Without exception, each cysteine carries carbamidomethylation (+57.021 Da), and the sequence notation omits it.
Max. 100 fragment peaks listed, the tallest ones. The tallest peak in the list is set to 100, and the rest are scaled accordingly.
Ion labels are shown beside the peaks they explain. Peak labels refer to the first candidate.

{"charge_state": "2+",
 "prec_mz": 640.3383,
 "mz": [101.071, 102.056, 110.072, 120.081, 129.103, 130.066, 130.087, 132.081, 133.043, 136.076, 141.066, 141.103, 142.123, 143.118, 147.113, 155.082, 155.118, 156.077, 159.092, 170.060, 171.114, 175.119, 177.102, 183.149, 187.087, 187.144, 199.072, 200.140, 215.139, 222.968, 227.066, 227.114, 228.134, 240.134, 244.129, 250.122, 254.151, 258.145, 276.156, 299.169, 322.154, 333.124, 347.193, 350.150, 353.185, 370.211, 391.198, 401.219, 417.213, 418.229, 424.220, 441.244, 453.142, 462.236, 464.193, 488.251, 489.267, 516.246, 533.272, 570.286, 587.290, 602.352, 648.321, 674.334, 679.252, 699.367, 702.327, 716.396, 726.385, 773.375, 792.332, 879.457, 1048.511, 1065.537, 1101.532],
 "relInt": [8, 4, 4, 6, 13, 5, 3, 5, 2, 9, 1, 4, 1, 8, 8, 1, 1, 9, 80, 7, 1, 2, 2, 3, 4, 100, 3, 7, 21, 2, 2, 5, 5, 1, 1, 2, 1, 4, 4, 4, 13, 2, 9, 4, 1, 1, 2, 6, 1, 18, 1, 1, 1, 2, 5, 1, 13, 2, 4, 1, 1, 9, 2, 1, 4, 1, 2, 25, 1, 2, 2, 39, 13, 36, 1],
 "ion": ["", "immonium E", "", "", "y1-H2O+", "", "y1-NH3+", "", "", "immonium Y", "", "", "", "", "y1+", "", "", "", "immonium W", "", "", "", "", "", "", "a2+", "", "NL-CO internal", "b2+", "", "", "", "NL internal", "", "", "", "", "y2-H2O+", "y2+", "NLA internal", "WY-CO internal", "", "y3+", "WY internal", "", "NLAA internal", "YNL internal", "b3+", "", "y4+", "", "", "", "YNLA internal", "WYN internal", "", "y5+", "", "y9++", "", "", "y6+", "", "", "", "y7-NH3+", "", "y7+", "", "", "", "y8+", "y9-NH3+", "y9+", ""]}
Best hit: TLWYNLAAAEK
Certainty: 99%
Elemental formula: C60H90N14O17; Monoisotopic mass: 1278.6608 Da; Share of listed intensity explained: 80%; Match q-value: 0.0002

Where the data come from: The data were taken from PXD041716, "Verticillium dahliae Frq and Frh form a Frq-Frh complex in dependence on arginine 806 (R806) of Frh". Sample organism: Verticillium dahliae JR2. The study tests whether the clock proteins Frq and Frh of the plant pathogenic fungus Verticillium dahliae form a complex, and whether this depends on arginine 806 of Frh. GFP pull-downs from strains expressing Frh-GFP or Frh(R806H)-GFP were compared with a wild-type control carrying free GFP, in three biological replicates. The digestion used trypsin. Spectrometer: Q Exactive HF. Peaks come from MaxQuant's processed lists, in which most multiply charged fragments are given as 1+.